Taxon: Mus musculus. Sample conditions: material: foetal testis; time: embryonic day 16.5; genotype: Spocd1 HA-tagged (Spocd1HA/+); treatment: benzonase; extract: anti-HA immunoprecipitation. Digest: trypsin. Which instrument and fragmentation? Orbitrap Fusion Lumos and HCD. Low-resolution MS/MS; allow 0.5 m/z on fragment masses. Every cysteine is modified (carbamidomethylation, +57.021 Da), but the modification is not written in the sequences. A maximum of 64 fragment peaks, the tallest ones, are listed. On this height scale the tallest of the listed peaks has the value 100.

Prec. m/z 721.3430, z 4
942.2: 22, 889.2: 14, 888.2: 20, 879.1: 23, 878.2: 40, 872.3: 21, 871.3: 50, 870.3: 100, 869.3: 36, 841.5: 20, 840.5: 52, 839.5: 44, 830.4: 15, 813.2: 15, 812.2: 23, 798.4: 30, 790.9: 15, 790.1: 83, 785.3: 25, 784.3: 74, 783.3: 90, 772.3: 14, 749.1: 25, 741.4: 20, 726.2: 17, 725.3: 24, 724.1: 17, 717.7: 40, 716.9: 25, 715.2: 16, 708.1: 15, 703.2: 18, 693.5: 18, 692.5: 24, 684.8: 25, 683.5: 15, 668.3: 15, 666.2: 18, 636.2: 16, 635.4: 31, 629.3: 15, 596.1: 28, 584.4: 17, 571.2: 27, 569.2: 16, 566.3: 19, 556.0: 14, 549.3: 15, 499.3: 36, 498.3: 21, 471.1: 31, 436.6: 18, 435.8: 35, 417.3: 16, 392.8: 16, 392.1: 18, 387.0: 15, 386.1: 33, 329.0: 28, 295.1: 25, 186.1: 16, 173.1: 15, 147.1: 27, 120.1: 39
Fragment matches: 571.2 y4, 783.3 y6 +PD, 870.3 y7 +S, 435.8 y7^2+, 549.3 y9^2+ +NL, 692.5 y12^2+ +NTA, 749.1 y13^2+ +L, 878.2 y15^2+ +CV, 186.1 b2 +QG, 668.3 y5-H2O, 329.0 b3-NH3, 386.1 b4-NH3, 741.4 b13-H2O^2+, 798.4 y14^2+ or b14-H2O^2+, 716.9 prec-H2O^4+, 871.3 y7 iso1
Possible peptides:
#1 QGCGIPTHYICVLNTANLSPDHMQR, 0.99
Intensity explained: 33%
Bond coverage: 8 of 24
Source protein: Piwi-like protein 2 (Piwil2, Q8CDG1)
Protein's organism: Mus musculus
Measured neutral mass: 2881.343 Da
Residues the ladder does not order: Q1-G2, C3-I10, C11-V12, N14-A16, N17-L18, P20-D21, H22-R25